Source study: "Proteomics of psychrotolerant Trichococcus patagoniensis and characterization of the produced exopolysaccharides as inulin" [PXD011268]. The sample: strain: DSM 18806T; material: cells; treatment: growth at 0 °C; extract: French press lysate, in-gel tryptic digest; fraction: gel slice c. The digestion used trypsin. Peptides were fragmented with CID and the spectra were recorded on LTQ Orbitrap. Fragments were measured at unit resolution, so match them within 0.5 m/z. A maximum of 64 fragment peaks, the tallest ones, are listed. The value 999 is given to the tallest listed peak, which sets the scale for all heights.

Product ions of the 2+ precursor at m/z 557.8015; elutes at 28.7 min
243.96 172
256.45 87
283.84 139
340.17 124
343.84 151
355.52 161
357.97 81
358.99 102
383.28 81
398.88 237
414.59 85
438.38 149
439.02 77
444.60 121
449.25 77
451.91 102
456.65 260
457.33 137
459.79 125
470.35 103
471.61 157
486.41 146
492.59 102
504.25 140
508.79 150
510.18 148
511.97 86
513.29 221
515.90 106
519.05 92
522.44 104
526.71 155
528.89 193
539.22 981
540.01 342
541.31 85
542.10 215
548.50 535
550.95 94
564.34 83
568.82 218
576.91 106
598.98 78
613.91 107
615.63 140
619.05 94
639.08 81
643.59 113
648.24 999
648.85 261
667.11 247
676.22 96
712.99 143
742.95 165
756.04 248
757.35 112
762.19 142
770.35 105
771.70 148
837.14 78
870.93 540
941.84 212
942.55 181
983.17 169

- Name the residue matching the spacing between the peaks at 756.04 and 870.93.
  Measured gap 114.89 versus residue mass 115.03: a match to aspartate (D).

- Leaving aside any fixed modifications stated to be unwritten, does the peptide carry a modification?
  No, there is none to report.

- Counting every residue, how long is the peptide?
  The peptide has 11 residues.

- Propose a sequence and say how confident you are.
  TAGGAVWLDPK, probability 99%

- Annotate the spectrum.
  b_9 870.93, p-H2O++ 548.50, b_8 756.04, y_2 243.96, y_6 757.35, y_3 358.99, y_7++ 414.59, b_5 357.97, b_6-H2O 439.02